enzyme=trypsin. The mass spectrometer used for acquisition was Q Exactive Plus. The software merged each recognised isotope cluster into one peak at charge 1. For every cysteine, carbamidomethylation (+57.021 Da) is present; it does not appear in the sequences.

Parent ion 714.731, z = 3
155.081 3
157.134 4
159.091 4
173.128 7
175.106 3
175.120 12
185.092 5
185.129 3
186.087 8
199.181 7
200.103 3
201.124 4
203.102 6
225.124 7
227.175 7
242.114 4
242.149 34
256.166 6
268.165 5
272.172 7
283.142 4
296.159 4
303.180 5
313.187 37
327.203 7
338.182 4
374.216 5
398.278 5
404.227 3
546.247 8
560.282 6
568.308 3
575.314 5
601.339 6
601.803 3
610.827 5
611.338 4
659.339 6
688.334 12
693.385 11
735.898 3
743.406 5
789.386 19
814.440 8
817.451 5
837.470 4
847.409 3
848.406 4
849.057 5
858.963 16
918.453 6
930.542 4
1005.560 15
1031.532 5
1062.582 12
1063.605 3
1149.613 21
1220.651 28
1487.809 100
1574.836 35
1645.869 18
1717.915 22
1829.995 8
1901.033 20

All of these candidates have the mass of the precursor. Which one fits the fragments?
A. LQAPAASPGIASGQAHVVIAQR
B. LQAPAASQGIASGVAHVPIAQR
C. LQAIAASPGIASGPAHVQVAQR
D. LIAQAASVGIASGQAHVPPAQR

Answer: C (LQAIAASPGIASGPAHVQVAQR). Matching b and y ions: 7 for A, 7 for B, 19 for C and 8 for D.

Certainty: high, 99%
Peak labels:
y_15: 1487.809
b_3: 313.187
y_16: 1574.836
b_2: 242.149
y_12: 1220.651
y_11: 1149.613
y_20: 1901.033
y_17: 1645.869
y_18^2+: 858.963
y_9: 1005.560
y_1: 175.120
y_10: 1062.582
y_17-18^2+: 814.440
y_19: 1829.995
b_2-17: 225.124
internal VQV: 327.203
internal AIA: 256.166
y_5: 601.339
y_2: 303.180
y_3: 374.216
y_11^2+: 575.314
internal PGI: 268.165
internal SP: 185.092
y_12^2+: 610.827
y_7: 837.470
internal SPG: 242.114
b_3-17: 296.159
internal AI-28: 157.134
internal PG: 155.081
internal AI: 185.129
internal QA: 200.103
y_15-17^2+: 735.898